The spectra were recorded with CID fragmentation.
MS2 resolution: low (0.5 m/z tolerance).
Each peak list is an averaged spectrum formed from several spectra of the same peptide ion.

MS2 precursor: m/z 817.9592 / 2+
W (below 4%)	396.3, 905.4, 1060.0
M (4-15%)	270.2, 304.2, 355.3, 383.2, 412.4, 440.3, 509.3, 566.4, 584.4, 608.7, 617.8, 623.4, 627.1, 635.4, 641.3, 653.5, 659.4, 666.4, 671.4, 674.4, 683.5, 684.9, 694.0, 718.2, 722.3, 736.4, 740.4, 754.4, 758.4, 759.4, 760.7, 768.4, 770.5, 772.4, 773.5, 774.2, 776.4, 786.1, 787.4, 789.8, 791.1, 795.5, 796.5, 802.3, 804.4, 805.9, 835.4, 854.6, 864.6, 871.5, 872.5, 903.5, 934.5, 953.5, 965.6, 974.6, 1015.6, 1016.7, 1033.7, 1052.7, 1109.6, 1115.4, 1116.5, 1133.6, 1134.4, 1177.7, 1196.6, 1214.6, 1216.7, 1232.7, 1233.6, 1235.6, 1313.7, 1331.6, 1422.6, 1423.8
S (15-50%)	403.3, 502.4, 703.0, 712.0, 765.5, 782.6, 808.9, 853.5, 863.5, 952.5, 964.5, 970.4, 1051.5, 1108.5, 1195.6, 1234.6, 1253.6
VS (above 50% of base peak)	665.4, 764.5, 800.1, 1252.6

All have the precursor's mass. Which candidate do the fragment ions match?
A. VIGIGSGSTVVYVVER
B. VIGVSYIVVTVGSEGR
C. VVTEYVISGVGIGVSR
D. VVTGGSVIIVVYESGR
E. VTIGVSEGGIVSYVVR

Option A. b and y ions matched in the spectrum: 27 for A, 8 for B, 2 for C, 2 for D and 6 for E.

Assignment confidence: 0.99
Peaks accounted for:
y12	1252.6
y6	764.5
y5	665.4
y10	1108.5
precursor-H2O²⁺	808.9
y14²⁺	712.0
y8	964.5
y11	1195.6
y12 M+1	1253.6
y7	863.5
y4	502.4
y3	403.3
y9	1051.5
y6 M+1	765.5
b10-H2O	853.5
y12-H2O	1234.6
b11	970.4
b11-H2O	952.5
y13²⁺	683.5
b10	871.5
y14	1422.6
a4	355.3
b9-H2O	754.4
y11 M+1	1196.6
y10 M+1	1109.6
b13-H2O	1214.6
b13	1232.7
y5 M+1	666.4
y15²⁺	768.4
b12	1133.6
b4	383.2
y7 M+1	864.6
b9	772.4
b7-H2O	566.4
y2	304.2
y8 M+1	965.6
y9 M+1	1052.7
b6-H2O	509.3
b13 M+1	1233.6
b14	1331.6
b5	440.3
b3	270.2
b10 M+1	872.5
b11-H2O M+1	953.5
b14-H2O	1313.7
b7	584.4
b8	671.4
y9-H2O	1033.7
b10-H2O M+1	854.6
a5	412.4
y11-H2O	1177.7
b12 M+1	1134.4